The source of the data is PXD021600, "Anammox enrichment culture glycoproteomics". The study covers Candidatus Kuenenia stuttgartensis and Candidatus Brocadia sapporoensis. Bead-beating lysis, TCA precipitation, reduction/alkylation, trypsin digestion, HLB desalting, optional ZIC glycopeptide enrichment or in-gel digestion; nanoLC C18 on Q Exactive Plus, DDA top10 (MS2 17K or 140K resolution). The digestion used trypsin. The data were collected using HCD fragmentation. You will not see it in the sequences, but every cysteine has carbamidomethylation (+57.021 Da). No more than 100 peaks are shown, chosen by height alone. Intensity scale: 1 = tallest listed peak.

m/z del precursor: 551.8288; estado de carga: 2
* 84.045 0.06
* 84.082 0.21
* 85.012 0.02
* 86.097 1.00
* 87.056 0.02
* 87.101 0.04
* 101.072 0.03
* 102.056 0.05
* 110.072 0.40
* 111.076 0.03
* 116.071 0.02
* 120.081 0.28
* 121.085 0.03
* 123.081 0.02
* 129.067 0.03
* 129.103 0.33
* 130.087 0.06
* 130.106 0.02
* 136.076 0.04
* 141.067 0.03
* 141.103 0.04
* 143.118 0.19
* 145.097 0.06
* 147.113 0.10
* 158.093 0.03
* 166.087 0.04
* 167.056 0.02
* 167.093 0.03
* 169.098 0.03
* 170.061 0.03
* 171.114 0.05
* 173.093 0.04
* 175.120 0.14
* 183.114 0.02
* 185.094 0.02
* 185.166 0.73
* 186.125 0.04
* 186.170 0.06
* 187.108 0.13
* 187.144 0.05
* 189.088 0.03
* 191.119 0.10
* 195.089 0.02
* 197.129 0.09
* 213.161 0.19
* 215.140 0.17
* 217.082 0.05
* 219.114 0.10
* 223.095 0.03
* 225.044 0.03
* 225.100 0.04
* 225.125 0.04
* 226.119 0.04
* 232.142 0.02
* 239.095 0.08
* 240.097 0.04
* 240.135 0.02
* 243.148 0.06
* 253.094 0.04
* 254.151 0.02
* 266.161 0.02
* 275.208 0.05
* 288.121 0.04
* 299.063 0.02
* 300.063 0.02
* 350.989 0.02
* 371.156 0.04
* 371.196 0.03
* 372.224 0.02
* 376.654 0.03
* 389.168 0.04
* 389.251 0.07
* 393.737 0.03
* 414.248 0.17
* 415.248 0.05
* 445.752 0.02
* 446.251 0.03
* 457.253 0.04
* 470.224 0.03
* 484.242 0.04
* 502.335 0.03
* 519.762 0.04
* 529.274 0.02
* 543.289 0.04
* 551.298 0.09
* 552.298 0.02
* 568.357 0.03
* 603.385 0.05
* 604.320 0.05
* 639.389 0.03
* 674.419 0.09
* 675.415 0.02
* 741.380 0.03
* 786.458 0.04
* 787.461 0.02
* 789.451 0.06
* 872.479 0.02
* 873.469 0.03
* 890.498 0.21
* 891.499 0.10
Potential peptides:
1) VITDATLNKK (99%)
Modified residues: none | Formula: C48H87N13O16 | Calculated monoisotopic mass: 1101.6394 Da | Mass error: +3.3 ppm | Matched intensity: 48% | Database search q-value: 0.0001 | Source protein: Exported protein (KsCSTR_00790, Q1PV57) | Stretches of unproven order: V1-I2
Fragment matches: immonium L/I (86.10), a2 (185.17), y1-H2O (129.10), y8 (890.50), immonium K-NH3 (84.08), b2 (213.16), y8 isotope (891.50), y1 (147.11), y6 (674.42), y3 (389.25), a2 isotope (186.17), y1-NH3 (130.09), y7 (789.45), y2 (275.21), y5 (603.39), immonium L/I isotope (87.10), TDA internal (288.12), TDAT internal (389.17), y8-NH3 (873.47), y4 (502.34), y8^2+ isotope (446.25), y3-NH3 (372.22), y8^2+ (445.75), immonium N (87.06), y1-H2O isotope (130.11), y8-H2O (872.48)